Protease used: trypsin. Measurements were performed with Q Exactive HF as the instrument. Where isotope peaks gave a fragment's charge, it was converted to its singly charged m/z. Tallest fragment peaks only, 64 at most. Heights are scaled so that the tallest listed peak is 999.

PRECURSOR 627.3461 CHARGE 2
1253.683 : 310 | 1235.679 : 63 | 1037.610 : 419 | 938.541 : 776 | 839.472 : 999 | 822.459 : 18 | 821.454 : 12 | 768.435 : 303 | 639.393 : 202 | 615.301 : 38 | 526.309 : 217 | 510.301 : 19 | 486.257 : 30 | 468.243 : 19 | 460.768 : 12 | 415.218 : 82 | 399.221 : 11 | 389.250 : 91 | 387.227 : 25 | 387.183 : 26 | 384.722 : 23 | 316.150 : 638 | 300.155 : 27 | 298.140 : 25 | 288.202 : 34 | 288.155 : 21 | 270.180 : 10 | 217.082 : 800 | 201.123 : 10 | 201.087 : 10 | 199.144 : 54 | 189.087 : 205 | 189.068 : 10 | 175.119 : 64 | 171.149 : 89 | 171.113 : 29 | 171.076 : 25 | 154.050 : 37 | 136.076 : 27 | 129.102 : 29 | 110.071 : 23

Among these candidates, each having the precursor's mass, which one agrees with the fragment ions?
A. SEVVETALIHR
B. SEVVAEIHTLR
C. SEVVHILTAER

Answer B: SEVVAEIHTLR.

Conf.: secure
Ions assigned:
175.12 y1+
288.20 y2+
389.25 y3+
526.31 y4+
639.39 y5+
768.44 y6+
384.72 y6++
839.47 y7+
938.54 y8+
1037.61 y9+
217.08 b2+
316.15 b3+
415.22 b4+
486.26 b5+
615.30 b6+
821.45 y7-H2O+
460.77 y8-H2O++
510.30 y9-H2O++
298.14 b3-H2O+
468.24 b5-H2O+
189.09 a2+
288.16 a3+
1253.68 p+
171.11 internal VA
171.15 internal VV-CO
199.14 internal VV
201.09 internal AE
270.18 internal VVA
300.16 internal VAE
399.22 internal EVVA
110.07 imm H